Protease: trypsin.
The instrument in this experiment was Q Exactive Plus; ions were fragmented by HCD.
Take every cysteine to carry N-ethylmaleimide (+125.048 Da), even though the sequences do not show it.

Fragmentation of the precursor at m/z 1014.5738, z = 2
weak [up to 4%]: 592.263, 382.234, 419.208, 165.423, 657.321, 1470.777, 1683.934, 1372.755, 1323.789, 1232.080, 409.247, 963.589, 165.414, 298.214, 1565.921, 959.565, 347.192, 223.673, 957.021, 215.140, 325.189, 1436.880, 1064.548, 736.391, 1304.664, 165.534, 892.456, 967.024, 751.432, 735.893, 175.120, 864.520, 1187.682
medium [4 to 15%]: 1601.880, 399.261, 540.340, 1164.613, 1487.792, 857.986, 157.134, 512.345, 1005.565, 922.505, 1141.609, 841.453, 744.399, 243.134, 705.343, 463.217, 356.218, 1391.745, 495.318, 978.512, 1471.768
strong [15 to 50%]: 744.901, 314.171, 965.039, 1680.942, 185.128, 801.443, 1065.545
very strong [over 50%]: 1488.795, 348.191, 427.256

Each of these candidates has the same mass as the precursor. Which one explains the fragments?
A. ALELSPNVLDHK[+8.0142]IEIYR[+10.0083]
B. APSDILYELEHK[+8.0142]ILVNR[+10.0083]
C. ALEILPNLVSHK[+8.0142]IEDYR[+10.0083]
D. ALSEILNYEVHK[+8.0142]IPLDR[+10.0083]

Final answer: C, ALEILPNLVSHK[+8.0142]IEDYR[+10.0083]. Compare the matched b and y ions: 9 for A, 2 for B, 27 for C and 2 for D.

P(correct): 0.99
Interpreted peaks: {"y12": 1488.795, "y2": 348.191, "b4": 427.256, "y12^2": 744.901, "b3": 314.171, "b15": 1680.942, "b2": 185.128, "y13^2": 801.443, "y8": 1065.545, "y13": 1601.880, "a4": 399.261, "b5": 540.340, "y9": 1164.613, "y14^2": 857.986, "a2": 157.134, "a5": 512.345, "precursor-H2O^2": 1005.565, "b16^2": 922.505, "y6": 841.453, "internal LE": 243.134, "y5": 705.343, "y3": 463.217, "internal LEI": 356.218, "y11": 1391.745, "y7": 978.512, "y12-NH3": 1471.768, "y4": 592.263, "y12-H2O": 1470.777, "b12": 1323.789, "b4-H2O": 409.247, "b9": 963.589, "b14": 1565.921, "internal LE-CO": 215.140, "internal LPN": 325.189, "b13": 1436.880, "y12-NH3^2": 736.391, "b7": 751.432, "y12-H2O^2": 735.893, "b8": 864.520, "b11": 1187.682}